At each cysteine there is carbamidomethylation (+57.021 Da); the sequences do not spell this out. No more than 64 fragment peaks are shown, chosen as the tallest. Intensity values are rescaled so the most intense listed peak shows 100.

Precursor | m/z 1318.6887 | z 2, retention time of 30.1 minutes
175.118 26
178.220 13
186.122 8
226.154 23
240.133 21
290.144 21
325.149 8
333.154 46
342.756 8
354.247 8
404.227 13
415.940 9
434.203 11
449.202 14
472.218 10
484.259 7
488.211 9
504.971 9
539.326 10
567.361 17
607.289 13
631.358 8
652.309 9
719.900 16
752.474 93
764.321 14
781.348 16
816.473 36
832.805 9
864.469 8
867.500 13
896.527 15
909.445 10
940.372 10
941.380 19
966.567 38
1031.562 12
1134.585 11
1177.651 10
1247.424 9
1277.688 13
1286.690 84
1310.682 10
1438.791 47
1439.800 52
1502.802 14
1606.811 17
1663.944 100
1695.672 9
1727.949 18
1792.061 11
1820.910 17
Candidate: FANVGYEKPKPFIDVDGKPM(+15.99)IVR
ID confidence: probable, 90%
PTMs: oxidation on M20 | Formula: C122H190N30O33S | Theoretical neutral mass: 2635.3832 Da | Backbone bonds with an ion: 9 of 22 | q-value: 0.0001 | Precursor neutral mass: 2635.363 Da
Fragment matches:
* 175.12 = y1 +R
* 631.36 = y5
* 816.47 = y7 +GK
* 1502.80 = y13
* 1727.95 = y15 +PK
* 864.47 = y15++
* 333.15 = b3 +FAN
* 652.31 = b6 +VGY
* 781.35 = b7 +E
* 909.45 = b8 +K
* 1134.59 = b10 +PK
* 1606.81 = b14
* 1820.91 = b16 +VD
* 567.36 = y5-CH4SO
* 752.47 = y7-CH4SO
* 867.50 = y8-CH4SO
* 966.57 = y9-CH4SO
* 1438.79 = y13-CH4SO
* 1663.94 = y15-CH4SO
* 472.22 = b5-NH3
* 764.32 = b7-NH3
* 1286.69 = precursor-CH4SO++
* 354.25 = int KPK
* 434.20 = int NVGY
* 449.20 = int VGYE
* 1439.80 = y13-CH4SO isotope

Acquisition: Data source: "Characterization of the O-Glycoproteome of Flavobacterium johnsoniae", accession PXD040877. The sample was sourced from Flavobacterium johnsoniae UW101. The sample: strain: UW101; material: soluble fraction; extract: SDS-PAGE gel bands, trypsin digest. Proteins were subjected to digestion with trypsin. The data come from Orbitrap Fusion Lumos.